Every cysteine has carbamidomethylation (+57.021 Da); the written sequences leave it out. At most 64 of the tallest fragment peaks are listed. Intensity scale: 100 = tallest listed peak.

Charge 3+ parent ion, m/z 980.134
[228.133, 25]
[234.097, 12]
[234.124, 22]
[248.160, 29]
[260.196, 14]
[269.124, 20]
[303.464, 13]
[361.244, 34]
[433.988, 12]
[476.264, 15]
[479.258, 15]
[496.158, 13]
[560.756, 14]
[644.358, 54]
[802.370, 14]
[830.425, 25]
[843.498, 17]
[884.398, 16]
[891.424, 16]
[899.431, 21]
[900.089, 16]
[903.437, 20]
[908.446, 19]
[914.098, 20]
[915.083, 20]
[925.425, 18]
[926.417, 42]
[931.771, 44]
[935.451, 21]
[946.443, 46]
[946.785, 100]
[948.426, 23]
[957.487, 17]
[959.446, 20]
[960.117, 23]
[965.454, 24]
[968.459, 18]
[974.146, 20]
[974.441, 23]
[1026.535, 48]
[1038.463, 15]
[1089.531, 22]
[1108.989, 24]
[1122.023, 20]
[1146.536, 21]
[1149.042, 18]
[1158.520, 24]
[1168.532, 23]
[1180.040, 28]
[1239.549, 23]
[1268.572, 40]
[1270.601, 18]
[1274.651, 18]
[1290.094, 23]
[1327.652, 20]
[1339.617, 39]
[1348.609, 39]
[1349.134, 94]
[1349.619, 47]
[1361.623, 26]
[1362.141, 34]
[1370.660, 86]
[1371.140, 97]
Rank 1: TPPGNIVHTGDFKFDFTPVGEPADLTK plus a calcium ion in place of two protons (+37.947 Da), site not determined
Posterior probability: 0.40
Not ruled out: anything else (0.60)
Observed mass: 2937.380 Da
Labelled peaks:
- y2, 248.160
- PGN internal, 269.124
- y3, 361.244
- y4, 476.264
- PPGNI internal, 479.258
- y6, 644.358
- y8, 830.425
- y25+++, 914.098
- y16++, 925.425
- y26+++, 946.443
- y26+++ isotope, 946.785
- b17-NH3++, 948.426
- b10-NH3, 957.487
- parent-H2O+++, 974.146
- y17-NH3++, 974.441
- y10, 1026.535
- b11, 1089.531
- y20-NH3++, 1122.023
- y21++, 1180.040
- y12, 1274.651
- y25-H2O++, 1361.623
- y25-NH3++, 1362.141
- y25++, 1370.660

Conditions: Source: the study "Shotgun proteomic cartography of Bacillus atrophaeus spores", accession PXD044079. The material is from Bacillus atrophaeus ATCC 9372. The sample: strain: ATCC 9372; material: spores; extract: SDS-PAGE single band, trypsin digest. Digest: trypsin. Tandem mass spectra were obtained on Q Exactive HF.